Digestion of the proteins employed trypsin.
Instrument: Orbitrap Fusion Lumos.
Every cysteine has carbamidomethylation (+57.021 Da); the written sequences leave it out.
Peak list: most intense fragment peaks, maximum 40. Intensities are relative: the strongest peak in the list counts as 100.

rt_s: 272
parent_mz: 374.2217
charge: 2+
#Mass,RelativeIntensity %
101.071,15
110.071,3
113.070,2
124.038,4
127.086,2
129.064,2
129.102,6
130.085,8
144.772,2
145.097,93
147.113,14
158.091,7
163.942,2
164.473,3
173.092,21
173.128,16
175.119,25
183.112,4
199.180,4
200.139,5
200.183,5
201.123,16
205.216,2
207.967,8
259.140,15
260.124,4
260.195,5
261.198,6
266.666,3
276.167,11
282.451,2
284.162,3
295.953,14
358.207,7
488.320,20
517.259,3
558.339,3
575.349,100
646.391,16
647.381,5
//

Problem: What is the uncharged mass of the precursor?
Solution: That works out to 746.429 Da: (m/z − 1.00728) × 2.

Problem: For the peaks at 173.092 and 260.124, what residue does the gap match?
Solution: A residue mass of 87.032, that of serine (S), matches the observed gap of 87.032.

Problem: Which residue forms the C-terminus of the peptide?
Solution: The residue is arginine (R).

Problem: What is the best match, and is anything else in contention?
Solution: TASLVTR - fairly high, 95%

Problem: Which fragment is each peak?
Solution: 145.097 -> a2+; 158.091 -> y1-NH3+; 173.092 -> b2+; 173.128 -> int SL-CO; 175.119 -> y1+; 183.112 -> int SL-H2O; 201.123 -> int SL; 259.140 -> y2-NH3+; 260.124 -> b3+; 276.167 -> y2+; 358.207 -> y3-NH3+; 488.320 -> y4+; 575.349 -> y5+; 646.391 -> y6+